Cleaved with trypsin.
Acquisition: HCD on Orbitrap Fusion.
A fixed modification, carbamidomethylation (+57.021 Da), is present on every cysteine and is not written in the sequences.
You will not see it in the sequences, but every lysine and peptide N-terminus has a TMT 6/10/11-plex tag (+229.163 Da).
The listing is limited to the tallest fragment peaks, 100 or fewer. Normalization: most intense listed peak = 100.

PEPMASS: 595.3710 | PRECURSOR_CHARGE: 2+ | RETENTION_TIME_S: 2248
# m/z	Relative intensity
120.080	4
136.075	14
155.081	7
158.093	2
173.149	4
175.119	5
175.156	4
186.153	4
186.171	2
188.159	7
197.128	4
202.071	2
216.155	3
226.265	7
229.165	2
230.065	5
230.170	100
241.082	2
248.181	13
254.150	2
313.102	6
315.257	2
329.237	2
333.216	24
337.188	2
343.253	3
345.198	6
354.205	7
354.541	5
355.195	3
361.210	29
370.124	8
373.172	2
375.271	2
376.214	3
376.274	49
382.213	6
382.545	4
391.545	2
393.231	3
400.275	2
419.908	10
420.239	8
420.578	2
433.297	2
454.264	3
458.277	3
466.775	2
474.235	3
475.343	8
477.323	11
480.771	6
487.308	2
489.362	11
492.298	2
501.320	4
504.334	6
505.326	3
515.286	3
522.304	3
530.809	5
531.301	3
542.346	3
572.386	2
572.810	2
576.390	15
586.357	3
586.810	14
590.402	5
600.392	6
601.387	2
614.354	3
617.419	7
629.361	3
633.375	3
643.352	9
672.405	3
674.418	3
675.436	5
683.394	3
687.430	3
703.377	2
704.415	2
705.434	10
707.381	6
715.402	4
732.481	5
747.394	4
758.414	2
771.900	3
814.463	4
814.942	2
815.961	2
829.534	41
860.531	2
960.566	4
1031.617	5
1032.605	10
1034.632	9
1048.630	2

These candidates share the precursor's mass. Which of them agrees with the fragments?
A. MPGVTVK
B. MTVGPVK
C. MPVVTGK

MPGVTVK, labeled A. Counting the matched b and y ions gives 10 for A, 7 for B and 6 for C.

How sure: very strong
Identified fragments: tag ion 230.17; internal PGV 254.15; a1 333.22; internal PGVT 355.20; b1 361.21; y1 376.27; internal PGVTV 454.26; y2 475.34; b3 515.29; y3 576.39; a4 586.36; b4 614.35; b5 715.40; y5 732.48; b6 814.46; y6 829.53